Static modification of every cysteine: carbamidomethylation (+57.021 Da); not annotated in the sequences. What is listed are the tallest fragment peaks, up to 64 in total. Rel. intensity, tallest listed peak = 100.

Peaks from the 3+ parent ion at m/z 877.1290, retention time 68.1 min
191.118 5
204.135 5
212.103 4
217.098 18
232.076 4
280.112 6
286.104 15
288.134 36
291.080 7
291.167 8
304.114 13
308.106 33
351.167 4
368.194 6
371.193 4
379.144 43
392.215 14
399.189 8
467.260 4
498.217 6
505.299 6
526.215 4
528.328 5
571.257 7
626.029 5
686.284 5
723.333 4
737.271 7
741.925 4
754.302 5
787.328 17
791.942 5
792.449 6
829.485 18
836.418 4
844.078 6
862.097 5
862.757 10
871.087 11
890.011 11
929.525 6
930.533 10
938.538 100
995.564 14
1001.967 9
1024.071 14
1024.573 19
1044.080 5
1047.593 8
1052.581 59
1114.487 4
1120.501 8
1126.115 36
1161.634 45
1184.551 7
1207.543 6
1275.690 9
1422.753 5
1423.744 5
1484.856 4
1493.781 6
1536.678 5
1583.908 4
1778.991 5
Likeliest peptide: FCAFGGNPPVTGPRSALAPNLLTSGK (confidence 0.99)
PTMs: only the fixed ones | Elemental formula: C117H185N33O34S | Monoisotopic mass: 2628.3482 Da | Cleavages seen: 12 of 25
Labelled peaks: y2 at 204.135, internal NP at 212.103, internal CA at 232.076, a2 at 280.112, y3 at 291.167, b2 at 308.106, b3 at 379.144, y4 at 392.215, a4 at 498.217, y5 at 505.299, b4 at 526.215, b7-NH3 at 737.271, b7 at 754.302, y8 at 829.485, y18²⁺ at 890.011, y19-H2O²⁺ at 929.525, y19²⁺ at 938.538, y20²⁺ at 995.564, y21²⁺ at 1024.071, y21²⁺ 13C at 1024.573, y22²⁺ at 1052.581, y23²⁺ at 1126.115, y24²⁺ at 1161.634

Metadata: Organism of origin: Homo sapiens. Recorded for this sample: strain: U2OS; treatment: hydroxyurea; time: 24 h; extract: His10-SUMO-2 conjugate purification (denaturing). Cleavage enzyme: trypsin. Fragmented using HCD.